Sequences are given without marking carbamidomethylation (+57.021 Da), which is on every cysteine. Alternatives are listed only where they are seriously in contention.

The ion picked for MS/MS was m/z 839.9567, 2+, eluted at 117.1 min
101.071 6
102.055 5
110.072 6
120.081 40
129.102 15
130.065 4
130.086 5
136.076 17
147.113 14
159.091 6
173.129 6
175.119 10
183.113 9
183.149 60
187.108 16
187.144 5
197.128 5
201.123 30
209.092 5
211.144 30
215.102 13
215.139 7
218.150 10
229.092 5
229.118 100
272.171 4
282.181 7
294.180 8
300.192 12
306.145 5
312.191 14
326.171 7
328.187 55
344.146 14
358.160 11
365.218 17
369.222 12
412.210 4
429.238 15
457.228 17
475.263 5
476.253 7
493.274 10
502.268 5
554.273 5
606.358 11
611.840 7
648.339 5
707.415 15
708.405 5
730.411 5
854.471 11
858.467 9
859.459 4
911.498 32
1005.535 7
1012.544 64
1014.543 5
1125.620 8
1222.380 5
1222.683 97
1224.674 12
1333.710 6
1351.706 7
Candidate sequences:
1. LDVEPITGFTLQFAK	secure
Modifications: none; Chemical formula: C79H123N17O23; Theoretical neutral mass: 1677.8978 Da; Precursor error: +0.6 ppm; Intensity explained: 81%; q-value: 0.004; Protein: Platelet glycoprotein 4 (Cd36, Q08857); Termini: one end was not made by the enzyme
Explained peaks: b2 = 229.118; y11 = 1222.683; y9 = 1012.544; internal PI-28 = 183.149; b3 = 328.187; imm. F = 120.081; y8 = 911.498; internal PI = 211.144; a2 = 201.123; y3 = 365.218; b4 = 457.228; internal DV-28 = 187.108; y6 = 707.415; y1-18 = 129.102; internal PIT = 312.191; y1 = 147.113; internal DVE = 344.146; internal DV = 215.102; a3 = 300.192; y7 = 854.471; y5 = 606.358; y2 = 218.150; y4 = 493.274; y10 = 1125.620; internal PIT-18 = 294.180; y12 = 1351.706; y4-17 = 476.253; y11^2+ = 611.840; internal IT = 215.139; internal VEP = 326.171; imm. Q = 101.071; y12-18 = 1333.710; y1-17 = 130.086; internal IT-18 = 197.128; internal IT-28 = 187.144; b5 = 554.273; imm. E = 102.055; y4-18 = 475.263; internal TGF = 306.145

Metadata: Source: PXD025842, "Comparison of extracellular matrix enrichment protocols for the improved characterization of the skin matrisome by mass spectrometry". The analysed material came from Mus musculus. The sample: material: back skin; extract: enzymatic decellularization (phospholipase A2). Proteins were subjected to digestion with trypsin. Spectra from Q Exactive HF.